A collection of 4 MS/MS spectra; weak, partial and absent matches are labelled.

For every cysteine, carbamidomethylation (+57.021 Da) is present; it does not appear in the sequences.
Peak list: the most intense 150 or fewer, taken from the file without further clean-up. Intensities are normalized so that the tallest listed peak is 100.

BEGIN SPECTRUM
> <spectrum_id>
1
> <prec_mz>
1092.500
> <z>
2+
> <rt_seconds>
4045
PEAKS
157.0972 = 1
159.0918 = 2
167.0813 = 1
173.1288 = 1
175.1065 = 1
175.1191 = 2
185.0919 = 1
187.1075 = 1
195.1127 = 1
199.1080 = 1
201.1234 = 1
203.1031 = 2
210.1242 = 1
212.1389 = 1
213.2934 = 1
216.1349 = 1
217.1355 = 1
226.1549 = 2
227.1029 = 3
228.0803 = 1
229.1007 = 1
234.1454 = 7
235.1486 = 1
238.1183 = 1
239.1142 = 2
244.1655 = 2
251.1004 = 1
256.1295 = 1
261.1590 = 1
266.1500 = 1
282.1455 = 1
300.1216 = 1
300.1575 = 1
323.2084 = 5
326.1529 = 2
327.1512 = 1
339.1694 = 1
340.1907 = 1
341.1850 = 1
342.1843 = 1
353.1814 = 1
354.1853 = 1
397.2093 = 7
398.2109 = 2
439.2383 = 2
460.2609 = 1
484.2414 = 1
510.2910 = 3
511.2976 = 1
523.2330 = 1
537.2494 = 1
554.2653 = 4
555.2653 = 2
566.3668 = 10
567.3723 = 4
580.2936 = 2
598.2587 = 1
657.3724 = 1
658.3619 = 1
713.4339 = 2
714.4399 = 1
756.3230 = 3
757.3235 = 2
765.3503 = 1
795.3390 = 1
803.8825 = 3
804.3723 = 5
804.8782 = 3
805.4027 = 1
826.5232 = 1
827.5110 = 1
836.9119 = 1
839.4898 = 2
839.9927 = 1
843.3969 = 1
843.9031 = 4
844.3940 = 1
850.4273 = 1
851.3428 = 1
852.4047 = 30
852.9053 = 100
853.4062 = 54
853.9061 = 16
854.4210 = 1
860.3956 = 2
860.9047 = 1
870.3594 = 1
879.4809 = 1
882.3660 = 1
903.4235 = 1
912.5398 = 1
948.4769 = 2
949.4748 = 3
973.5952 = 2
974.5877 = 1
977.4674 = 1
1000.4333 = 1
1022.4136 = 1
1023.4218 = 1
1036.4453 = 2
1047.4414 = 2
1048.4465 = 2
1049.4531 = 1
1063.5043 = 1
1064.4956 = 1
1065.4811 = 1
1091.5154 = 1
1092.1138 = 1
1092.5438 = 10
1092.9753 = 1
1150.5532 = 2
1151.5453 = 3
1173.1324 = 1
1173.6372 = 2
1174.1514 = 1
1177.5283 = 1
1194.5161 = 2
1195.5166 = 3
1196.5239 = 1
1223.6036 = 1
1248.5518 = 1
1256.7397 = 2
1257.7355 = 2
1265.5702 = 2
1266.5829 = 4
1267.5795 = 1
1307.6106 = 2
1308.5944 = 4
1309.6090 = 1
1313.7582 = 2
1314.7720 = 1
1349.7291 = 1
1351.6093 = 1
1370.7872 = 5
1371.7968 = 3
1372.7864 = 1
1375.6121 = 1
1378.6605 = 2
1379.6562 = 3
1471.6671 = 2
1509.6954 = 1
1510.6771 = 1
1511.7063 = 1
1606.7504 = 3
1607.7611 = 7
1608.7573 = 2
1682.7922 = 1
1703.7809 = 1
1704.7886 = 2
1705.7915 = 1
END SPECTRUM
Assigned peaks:
| m/z | ion |
|---|---|
| 234.15 | y(2) |
| 397.21 | y(3) |
| 510.29 | y(4) |
| 657.37 | y(5) |
| 948.48 | y(8) |
| 1063.50 | y(9) |
| 1150.55 | y(10) |
| 1265.57 | y(11) |
| 1378.66 | y(12) |
| 1509.70 | y(13) |
| 1606.75 | y(14) |
| 803.88 | y(14)^2 |
| 1703.78 | y(15) |
| 852.40 | y(15)^2 |
| 216.13 | y(2)-18 |
| 1248.55 | y(11)-17 |
| 843.40 | y(15)-18^2 |
| 843.90 | y(15)-17^2 |
| 282.15 | internal TTP-18 |
| 300.16 | internal TTP |
| 326.15 | internal PPM |
| 342.18 | internal PML |
| 439.24 | internal PPML |
| 554.27 | internal PPMLD |
| 235.15 | y(2) isotope |
| 398.21 | y(3) isotope |
| 511.30 | y(4) isotope |
| 555.27 | internal PPMLD isotope |
| 852.91 | y(15)^2 isotope |
| 853.41 | y(15)^2 2nd isotope |
| 853.91 | y(15)^2 3rd isotope |
| 949.47 | y(8) isotope |
| 1266.58 | y(11) isotope |
| 1267.58 | y(11) 2nd isotope |
| 1379.66 | y(12) isotope |
| 1607.76 | y(14) isotope |
| 1608.76 | y(14) 2nd isotope |
| 1704.79 | y(15) isotope |
| 1705.79 | y(15) 2nd isotope |
Proposed sequence: YNTTPPMLDSDGSFFLYSK at M+1
Confidence: tentative
Competing matches: YN[+0.9840]TTPPMLDSDGSFFLYSK [tentative]

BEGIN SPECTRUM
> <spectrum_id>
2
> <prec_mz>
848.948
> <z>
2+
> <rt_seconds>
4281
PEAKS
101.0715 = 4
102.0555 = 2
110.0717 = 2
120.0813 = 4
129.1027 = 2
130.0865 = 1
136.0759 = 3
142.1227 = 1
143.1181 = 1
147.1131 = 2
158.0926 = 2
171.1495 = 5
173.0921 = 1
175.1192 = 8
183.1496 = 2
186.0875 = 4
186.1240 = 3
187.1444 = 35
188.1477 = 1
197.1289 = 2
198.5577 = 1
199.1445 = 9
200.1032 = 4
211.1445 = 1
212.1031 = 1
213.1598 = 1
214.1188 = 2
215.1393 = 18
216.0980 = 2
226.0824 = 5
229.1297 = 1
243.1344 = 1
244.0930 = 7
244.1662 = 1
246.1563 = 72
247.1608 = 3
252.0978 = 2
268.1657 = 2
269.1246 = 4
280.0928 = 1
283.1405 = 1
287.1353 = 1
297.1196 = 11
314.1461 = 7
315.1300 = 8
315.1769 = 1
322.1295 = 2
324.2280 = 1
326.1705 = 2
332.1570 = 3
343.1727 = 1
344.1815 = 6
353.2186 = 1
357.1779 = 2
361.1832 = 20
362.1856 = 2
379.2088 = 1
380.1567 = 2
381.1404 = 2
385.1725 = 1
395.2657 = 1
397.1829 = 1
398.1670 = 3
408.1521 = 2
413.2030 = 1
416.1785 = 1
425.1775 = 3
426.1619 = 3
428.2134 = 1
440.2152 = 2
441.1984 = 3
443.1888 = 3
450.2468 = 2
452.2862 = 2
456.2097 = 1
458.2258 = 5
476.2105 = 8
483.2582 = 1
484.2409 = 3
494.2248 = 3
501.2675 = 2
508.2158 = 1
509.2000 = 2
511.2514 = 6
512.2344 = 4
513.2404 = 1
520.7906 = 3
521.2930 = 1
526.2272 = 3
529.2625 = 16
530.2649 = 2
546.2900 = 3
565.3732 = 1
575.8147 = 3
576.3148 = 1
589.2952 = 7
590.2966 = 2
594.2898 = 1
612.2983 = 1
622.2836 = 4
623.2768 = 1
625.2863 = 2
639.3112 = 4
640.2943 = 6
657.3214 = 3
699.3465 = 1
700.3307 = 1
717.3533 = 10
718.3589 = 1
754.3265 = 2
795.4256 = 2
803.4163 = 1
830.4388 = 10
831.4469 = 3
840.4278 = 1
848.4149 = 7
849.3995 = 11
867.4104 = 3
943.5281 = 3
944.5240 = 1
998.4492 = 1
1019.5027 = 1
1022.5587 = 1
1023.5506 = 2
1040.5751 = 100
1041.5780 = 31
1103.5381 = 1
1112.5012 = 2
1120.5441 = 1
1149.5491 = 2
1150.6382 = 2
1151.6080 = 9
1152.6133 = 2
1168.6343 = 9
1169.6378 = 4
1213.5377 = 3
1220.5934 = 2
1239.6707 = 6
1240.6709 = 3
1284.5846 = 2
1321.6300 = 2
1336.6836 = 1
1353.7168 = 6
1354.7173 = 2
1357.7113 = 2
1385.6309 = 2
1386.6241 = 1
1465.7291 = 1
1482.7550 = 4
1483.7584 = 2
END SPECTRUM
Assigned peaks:
| m/z | ion |
|---|---|
| 175.12 | y(1) |
| 246.16 | y(2) |
| 361.18 | y(3) |
| 476.21 | y(4) |
| 589.30 | y(5) |
| 717.35 | y(6) |
| 830.44 | y(7) |
| 943.53 | y(8) |
| 1040.58 | y(9) |
| 520.79 | y(9)^2 |
| 1168.63 | y(10) |
| 1239.67 | y(11) |
| 1353.72 | y(12) |
| 1482.76 | y(13) |
| 215.14 | b(2) |
| 344.18 | b(3) |
| 458.23 | b(4) |
| 529.26 | b(5) |
| 657.32 | b(6) |
| 158.09 | y(1)-17 |
| 229.13 | y(2)-17 |
| 343.17 | y(3)-18 |
| 699.35 | y(6)-18 |
| 700.33 | y(6)-17 |
| 1022.56 | y(9)-18 |
| 1023.55 | y(9)-17 |
| 1151.61 | y(10)-17 |
| 575.81 | y(10)-18^2 |
| 1336.68 | y(12)-17 |
| 1465.73 | y(13)-17 |
| 197.13 | b(2)-18 |
| 326.17 | b(3)-18 |
| 440.22 | b(4)-18 |
| 441.20 | b(4)-17 |
| 511.25 | b(5)-18 |
| 512.23 | b(5)-17 |
| 639.31 | b(6)-18 |
| 640.29 | b(6)-17 |
| 187.14 | a(2) |
| 501.27 | a(5) |
| 840.43 | precursor-17^2 |
| 183.15 | internal PI-28 |
| 186.09 | internal NA |
| 200.10 | internal AQ |
| 211.14 | internal PI |
| 216.10 | internal EN-28 |
| 226.08 | internal EN-18 |
| 243.13 | internal IE |
| 244.09 | internal EN |
| 297.12 | internal ENA-18 |
| 314.15 | internal NAQ |
| 315.13 | internal ENA |
| 324.23 | internal PIL |
| 357.18 | internal IEN |
| 428.21 | internal IENA |
| 443.19 | internal ENAQ |
| 452.29 | internal QPIL |
| 565.37 | internal PILQI |
| 101.07 | imm Q |
| 102.06 | imm E |
| 188.15 | a(2) isotope |
| 247.16 | y(2) isotope |
| 362.19 | y(3) isotope |
| 513.24 | b(5)-17 isotope |
| 521.29 | y(9)^2 isotope |
| 530.26 | b(5) isotope |
| 576.31 | y(10)-18^2 isotope |
| 590.30 | y(5) isotope |
| 718.36 | y(6) isotope |
| 831.45 | y(7) isotope |
| 944.52 | y(8) isotope |
| 1041.58 | y(9) isotope |
| 1152.61 | y(10)-17 isotope |
| 1169.64 | y(10) isotope |
| 1240.67 | y(11) isotope |
| 1354.72 | y(12) isotope |
| 1483.76 | y(13) isotope |
Proposed sequence: TIENAQPILQIDN[+0.9840]AR
Confidence: confident
Competing matches: none close

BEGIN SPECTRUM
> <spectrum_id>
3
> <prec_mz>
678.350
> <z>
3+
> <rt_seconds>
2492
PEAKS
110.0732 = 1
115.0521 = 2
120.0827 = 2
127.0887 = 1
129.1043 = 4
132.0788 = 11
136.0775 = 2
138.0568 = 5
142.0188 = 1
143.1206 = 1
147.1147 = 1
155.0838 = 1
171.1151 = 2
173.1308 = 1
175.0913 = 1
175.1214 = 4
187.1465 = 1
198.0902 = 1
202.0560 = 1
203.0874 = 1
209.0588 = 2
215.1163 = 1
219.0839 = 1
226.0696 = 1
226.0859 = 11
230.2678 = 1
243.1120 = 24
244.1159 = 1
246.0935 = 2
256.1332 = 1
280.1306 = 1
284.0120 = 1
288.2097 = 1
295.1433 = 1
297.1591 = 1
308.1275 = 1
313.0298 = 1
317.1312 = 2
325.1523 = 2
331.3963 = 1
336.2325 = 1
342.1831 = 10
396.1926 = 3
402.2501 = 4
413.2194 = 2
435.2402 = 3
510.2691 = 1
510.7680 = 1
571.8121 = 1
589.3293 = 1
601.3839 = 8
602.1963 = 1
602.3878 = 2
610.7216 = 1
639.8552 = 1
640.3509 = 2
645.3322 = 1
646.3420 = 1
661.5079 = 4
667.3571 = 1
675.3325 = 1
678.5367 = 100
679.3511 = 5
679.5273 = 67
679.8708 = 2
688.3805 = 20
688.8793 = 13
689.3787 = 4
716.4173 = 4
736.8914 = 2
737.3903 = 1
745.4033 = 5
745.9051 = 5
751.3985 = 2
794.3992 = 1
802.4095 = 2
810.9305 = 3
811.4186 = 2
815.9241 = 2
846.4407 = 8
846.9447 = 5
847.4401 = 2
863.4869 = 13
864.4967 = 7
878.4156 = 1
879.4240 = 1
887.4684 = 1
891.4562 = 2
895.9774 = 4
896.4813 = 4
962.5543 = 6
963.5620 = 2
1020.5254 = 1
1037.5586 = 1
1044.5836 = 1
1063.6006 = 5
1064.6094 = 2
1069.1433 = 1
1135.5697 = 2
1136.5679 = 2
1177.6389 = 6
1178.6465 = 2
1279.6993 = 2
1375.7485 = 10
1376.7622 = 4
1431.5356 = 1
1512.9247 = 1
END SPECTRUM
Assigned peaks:
| m/z | ion |
|---|---|
| 1177.64 | y(10) |
| 589.33 | y(10)^2 |
| 639.86 | y(11)^2 |
| 1375.75 | y(12) |
| 688.38 | y(12)^2 |
| 745.40 | y(13)^2 |
| 810.93 | y(14)^2 |
| 846.44 | y(15)^2 |
| 895.98 | y(16)^2 |
| 243.11 | b(2) |
| 342.18 | b(3) |
| 413.22 | b(4) |
| 736.89 | y(13)-17^2 |
| 802.41 | y(14)-17^2 |
| 887.47 | y(16)-17^2 |
| 226.09 | b(2)-17 |
| 325.15 | b(3)-17 |
| 396.19 | b(4)-17 |
| 215.12 | a(2) |
| 120.08 | imm F |
| 244.12 | b(2) isotope |
| 640.35 | y(11)^2 isotope |
| 688.88 | y(12)^2 isotope |
| 689.38 | y(12)^2 2nd isotope |
| 737.39 | y(13)-17^2 isotope |
| 745.91 | y(13)^2 isotope |
| 846.94 | y(15)^2 isotope |
| 847.44 | y(15)^2 2nd isotope |
| 896.48 | y(16)^2 isotope |
| 1178.65 | y(10) isotope |
| 1376.76 | y(12) isotope |
Proposed sequence: NQVAMNPTN[+0.9840]TVFDAKRLI
Confidence: fairly confident
Competing matches: none close

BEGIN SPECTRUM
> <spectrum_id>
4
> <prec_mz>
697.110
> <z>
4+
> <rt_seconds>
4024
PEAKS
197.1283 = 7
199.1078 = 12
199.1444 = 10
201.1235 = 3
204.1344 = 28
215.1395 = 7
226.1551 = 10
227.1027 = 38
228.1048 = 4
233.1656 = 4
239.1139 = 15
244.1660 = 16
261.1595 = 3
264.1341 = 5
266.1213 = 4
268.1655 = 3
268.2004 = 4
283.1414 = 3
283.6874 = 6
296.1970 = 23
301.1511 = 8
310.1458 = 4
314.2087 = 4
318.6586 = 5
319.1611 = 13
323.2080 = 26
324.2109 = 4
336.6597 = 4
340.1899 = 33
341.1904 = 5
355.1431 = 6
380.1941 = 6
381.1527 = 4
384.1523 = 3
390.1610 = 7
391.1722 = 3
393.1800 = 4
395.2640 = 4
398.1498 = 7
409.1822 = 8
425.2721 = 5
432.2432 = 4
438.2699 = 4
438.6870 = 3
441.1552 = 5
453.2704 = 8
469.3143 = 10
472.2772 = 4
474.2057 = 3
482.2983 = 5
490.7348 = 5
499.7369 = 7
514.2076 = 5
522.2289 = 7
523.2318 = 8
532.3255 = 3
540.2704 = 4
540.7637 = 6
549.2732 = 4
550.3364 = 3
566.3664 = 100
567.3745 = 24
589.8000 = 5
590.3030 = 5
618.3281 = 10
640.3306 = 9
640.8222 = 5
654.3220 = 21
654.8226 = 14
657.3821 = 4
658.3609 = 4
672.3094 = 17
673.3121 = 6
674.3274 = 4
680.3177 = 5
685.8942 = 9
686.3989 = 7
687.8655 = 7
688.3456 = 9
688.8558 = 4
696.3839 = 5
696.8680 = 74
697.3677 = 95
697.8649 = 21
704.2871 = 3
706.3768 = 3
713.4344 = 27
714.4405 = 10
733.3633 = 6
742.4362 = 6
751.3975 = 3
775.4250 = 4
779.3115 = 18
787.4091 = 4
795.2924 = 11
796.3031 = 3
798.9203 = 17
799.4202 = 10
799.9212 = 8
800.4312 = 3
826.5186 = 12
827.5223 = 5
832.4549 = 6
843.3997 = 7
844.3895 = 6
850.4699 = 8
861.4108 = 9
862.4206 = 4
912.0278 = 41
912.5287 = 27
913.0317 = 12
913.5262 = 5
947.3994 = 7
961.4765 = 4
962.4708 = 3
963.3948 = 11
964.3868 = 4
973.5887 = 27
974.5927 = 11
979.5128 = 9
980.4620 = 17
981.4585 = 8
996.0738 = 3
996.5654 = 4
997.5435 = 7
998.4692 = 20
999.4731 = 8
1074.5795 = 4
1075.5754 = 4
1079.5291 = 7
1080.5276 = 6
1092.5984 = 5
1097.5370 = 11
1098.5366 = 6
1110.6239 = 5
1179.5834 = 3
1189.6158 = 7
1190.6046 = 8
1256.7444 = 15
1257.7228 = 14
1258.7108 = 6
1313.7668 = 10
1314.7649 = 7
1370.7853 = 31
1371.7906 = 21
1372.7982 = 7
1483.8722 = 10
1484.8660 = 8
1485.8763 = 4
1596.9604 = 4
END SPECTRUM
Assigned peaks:
| m/z | ion |
|---|---|
| 244.17 | y(2) |
| 469.31 | y(4) |
| 566.37 | y(5) |
| 283.69 | y(5)^2 |
| 713.43 | y(6) |
| 826.52 | y(7) |
| 973.59 | y(8) |
| 1256.74 | y(11) |
| 1313.77 | y(12) |
| 657.38 | y(12)^2 |
| 1370.79 | y(13) |
| 685.89 | y(13)^2 |
| 1483.87 | y(14) |
| 742.44 | y(14)^2 |
| 1596.96 | y(15) |
| 912.03 | y(17)^2 |
| 996.07 | y(19)^2 |
| 441.16 | b(3) |
| 795.29 | b(6) |
| 398.15 | b(6)^2 |
| 980.46 | b(18)^2 |
| 226.16 | y(2)-18 |
| 323.21 | internal PPK |
| 340.19 | internal PEL |
| 355.14 | internal CPP |
| 453.27 | internal PELL |
| 523.23 | internal PPCPA |
| 324.21 | internal PPK isotope |
| 341.19 | internal PEL isotope |
| 567.37 | y(5) isotope |
| 686.40 | y(13)^2 isotope |
| 714.44 | y(6) isotope |
| 796.30 | b(6) isotope |
| 827.52 | y(7) isotope |
| 912.53 | y(17)^2 isotope |
| 913.03 | y(17)^2 2nd isotope |
| 913.53 | y(17)^2 3rd isotope |
| 974.59 | y(8) isotope |
| 1314.76 | y(12) isotope |
| 1371.79 | y(13) isotope |
| 1372.80 | y(13) 2nd isotope |
| 1484.87 | y(14) isotope |
| 1485.88 | y(14) 2nd isotope |
Proposed sequence: [+42.0106]-HTCPPCPAPELLGGPSVFLFPPKPK
Confidence: confident
Competing matches: none close

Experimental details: Organism: Homo sapiens. The data were collected using HCD fragmentation.